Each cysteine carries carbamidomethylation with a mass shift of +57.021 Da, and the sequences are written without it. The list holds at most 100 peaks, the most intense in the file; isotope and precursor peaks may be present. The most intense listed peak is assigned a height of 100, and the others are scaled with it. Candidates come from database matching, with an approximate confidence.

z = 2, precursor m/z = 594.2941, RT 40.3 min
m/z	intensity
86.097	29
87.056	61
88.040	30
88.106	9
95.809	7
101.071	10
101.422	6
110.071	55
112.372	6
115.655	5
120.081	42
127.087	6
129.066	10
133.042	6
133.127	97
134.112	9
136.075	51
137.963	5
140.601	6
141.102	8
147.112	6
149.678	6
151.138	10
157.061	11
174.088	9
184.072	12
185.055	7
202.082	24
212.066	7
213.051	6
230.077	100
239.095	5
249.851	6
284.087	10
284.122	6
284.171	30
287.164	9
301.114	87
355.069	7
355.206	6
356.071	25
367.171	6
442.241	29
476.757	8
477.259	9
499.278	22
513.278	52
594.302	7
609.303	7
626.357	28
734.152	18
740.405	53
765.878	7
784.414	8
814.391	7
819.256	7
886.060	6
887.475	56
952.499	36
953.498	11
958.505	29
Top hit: NDAFNLASAHK
Confidence in the match: secure
Molecular formula: C51H78N16O17
Mass error: +0.5 ppm
Explained intensity: 60%
Cleavages seen: 9 of 10
Taxon: Homo sapiens
Measured neutral mass: 1186.574 Da
Residues whose order the peaks leave open: N1-D2
Annotation: L/I immonium (86.10) | a1 (87.06) | D immonium (88.04) | H immonium (110.07) | F immonium (120.08) | y1 (147.11) | a2 (202.08) | b2-H2O (212.07) | b2-NH3 (213.05) | b2 (230.08) | b3-NH3 (284.09) | y2 (284.17) | b3 (301.11) | y3 (355.21) | internal-ASAH (367.17) | y4 (442.24) | y5 (513.28) | y6 (626.36) | y7 (740.41) | y8 (887.48) | y9 (958.51)

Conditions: The sample under study is from Homo sapiens. Experimental condition: strain: HCA2-hTert; material: primary fibroblasts; genotype: wild type; treatment: heavy SILAC labeling (13C6 Arg, 13C6 Lys); time: 4 days of labeling; medium: SILAC MEM with 15% dialyzed FBS; setting: confluent quiescent culture; fraction: 7. Fragmentation mode: HCD.